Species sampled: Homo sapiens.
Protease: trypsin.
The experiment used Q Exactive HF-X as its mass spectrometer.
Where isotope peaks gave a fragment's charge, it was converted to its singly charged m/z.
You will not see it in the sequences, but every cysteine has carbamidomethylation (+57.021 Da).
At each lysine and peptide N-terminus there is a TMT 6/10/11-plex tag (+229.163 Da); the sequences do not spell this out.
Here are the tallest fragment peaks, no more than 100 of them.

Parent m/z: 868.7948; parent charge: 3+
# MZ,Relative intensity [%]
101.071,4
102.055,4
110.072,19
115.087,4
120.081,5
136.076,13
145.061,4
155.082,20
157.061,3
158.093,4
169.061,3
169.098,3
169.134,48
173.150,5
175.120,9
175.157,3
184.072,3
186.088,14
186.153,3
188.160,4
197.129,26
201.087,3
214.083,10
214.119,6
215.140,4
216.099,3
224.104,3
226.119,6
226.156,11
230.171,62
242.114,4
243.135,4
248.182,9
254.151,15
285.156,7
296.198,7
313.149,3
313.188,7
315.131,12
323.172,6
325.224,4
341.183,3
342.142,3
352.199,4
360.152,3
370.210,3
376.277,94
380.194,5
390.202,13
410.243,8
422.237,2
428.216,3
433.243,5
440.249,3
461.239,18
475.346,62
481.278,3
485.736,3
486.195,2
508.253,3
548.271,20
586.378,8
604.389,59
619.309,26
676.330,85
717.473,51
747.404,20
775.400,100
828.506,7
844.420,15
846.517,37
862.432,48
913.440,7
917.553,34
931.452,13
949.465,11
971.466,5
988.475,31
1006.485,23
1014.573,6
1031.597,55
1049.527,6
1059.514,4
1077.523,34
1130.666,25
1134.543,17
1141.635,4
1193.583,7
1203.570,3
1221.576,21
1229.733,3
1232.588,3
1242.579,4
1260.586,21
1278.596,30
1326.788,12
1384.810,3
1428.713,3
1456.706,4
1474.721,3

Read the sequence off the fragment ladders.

The neutral mass of the precursor (m/z 868.7948, 3+) is 2603.363 Da.

y ladder from the C-terminus, baseline water + proton = 19.018:
y1 376.277: +357.259 = K(+229.16)
y2 475.346: +99.069 = V
y3 604.389: +129.043 = E
y4 717.473: +113.084 = L/I
y5 846.517: +129.044 = E
y6 917.553: +71.036 = A
y7 1031.597: +114.044 = N
y8 1130.666: +99.069 = V
y9 1229.733: +99.067 = V
y10 1326.788: +97.055 = P
Delta (MH+ - last y): 1277.58 = a gap that this step does not resolve

b-ion ladder, read starting at the N-terminus, from a single proton (1.007):
b1 390.202: +389.195 = C(+57.02) with the terminal +229.16
b2 461.239: +71.037 = A
b3 548.271: +87.032 = S
b4 619.309: +71.038 = A
b5 676.330: +57.021 = G
b6 775.400: +99.070 = V
b7 862.432: +87.032 = S
b8 949.465: +87.033 = S
b9 1006.485: +57.020 = G
b10 1077.523: +71.038 = A
b11 1134.543: +57.020 = G
b12 1221.576: +87.033 = S
b13 1278.596: +57.020 = G
b15 1474.721: +196.125 = tentatively P + V, order unknown

Result: CASAGVSSGAGSGPVVNAELEVK, 2603.363 Da (calculated). These steps cannot tell L from I.

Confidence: 0.99
Peak assignments: 102.055 [imm. E], 145.061 [internal SG], 155.082 [internal GP], 158.093 [internal NA-28], 169.134 [internal PV-28], 186.088 [internal NA], 197.129 [internal PV], 201.087 [internal AE], 214.119 [internal VN], 215.140 [internal EL-28], 216.099 [internal SAG], 224.104 [internal SGP-18], 230.171 [intact tag], 242.114 [internal SGP], 243.135 [internal EL], 254.151 [internal GPV], 285.156 [internal VNA], 296.198 [internal PVV], 313.188 [internal VVN], 315.131 [internal NAE], 341.183 [internal SGPV], 376.277 [y1], 390.202 [b1], 410.243 [internal PVVN], 428.216 [internal NAEL], 433.243 [a2], 461.239 [b2], 475.346 [y2], 481.278 [internal PVVNA], 548.271 [b3], 586.378 [y3-18], 604.389 [y3], 619.309 [b4], 676.330 [b5], 717.473 [y4], 747.404 [a6], 775.400 [b6], 828.506 [y5-18], 844.420 [b7-18], 846.517 [y5], 862.432 [b7], 917.553 [y6], 931.452 [b8-18], 949.465 [b8], 988.475 [b9-18], 1006.485 [b9], 1014.573 [y7-17], 1031.597 [y7], 1049.527 [a10], 1059.514 [b10-18], 1077.523 [b10], 1130.666 [y8], 1134.543 [b11], 1193.583 [a12], 1203.570 [b12-18], 1221.576 [b12], 1229.733 [y9], 1260.586 [b13-18], 1278.596 [b13], 1326.788 [y10], 1456.706 [b15-18], 1474.721 [b15]